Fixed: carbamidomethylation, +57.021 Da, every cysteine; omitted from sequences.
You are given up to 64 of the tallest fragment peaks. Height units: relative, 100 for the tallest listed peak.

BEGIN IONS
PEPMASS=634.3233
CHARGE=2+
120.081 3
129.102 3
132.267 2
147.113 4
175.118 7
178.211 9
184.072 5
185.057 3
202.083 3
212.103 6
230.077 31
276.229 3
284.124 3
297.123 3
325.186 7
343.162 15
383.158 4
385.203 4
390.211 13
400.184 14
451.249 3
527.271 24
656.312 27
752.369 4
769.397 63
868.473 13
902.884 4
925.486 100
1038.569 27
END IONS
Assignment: NDLGVLEHSQR
ID confidence: 0.99
Modified residues: none
Formula: C52H86N18O19
Calculated mass: 1266.6317 Da
Mass error: +0.3 ppm
Bond coverage: 8 of 10
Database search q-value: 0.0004
Observed mass: 1266.632 Da
Cleavage: one end was not made by the enzyme
Annotated peaks:
175.118,y1
202.083,a2
230.077,b2
343.162,b3
383.158,b4-NH3
385.203,y6++
390.211,y3
400.184,b4
527.271,y4
656.312,y5
752.369,y6-NH3
769.397,y6
868.473,y7
925.486,y8
1038.569,y9

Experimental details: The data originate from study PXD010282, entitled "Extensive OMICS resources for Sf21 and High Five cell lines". Species listed for the study: Spodoptera frugiperda and Trichoplusia ni. Experimental condition: strain: High Five; material: cells; extract: tryptic peptides, high pH reversed-phase prefractionated; method: MaxQuant Andromeda peak list, HCD FTMS. Digestion was done with trypsin. Peaks come from MaxQuant's processed lists, in which most multiply charged fragments are given as 1+.